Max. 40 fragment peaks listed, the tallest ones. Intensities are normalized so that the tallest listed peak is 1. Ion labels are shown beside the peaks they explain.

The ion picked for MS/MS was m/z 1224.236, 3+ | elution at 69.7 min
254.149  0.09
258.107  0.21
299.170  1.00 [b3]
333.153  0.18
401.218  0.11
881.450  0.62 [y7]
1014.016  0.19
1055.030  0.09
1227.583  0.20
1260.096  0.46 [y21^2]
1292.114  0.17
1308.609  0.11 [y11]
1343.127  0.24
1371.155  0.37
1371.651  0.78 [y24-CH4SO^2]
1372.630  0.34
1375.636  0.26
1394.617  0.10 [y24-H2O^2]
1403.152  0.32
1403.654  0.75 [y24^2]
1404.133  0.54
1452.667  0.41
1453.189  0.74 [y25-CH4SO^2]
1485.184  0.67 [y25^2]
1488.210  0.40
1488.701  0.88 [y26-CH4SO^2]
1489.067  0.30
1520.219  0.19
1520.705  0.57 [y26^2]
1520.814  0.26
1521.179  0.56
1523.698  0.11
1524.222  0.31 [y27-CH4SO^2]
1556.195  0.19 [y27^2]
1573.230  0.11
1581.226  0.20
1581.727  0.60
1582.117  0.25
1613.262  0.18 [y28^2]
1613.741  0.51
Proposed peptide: INAFNAAYGTESC[+57.0215]VM[+15.9949]SFIVN[+0.9840]RPSNEPGFYLER (confidence 55%); or INAFNAAYGTESC[+57.0215]VM[+15.9949]SFIVNRPSN[+0.9840]EPGFYLER (confidence 20%); or another sequence or form (confidence 25%)

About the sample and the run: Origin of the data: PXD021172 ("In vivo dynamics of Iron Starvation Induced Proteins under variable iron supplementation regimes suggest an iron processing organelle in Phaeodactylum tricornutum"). Source species: Phaeodactylum tricornutum. Protein cleavage by trypsin. Instrument of acquisition: Q Exactive Plus.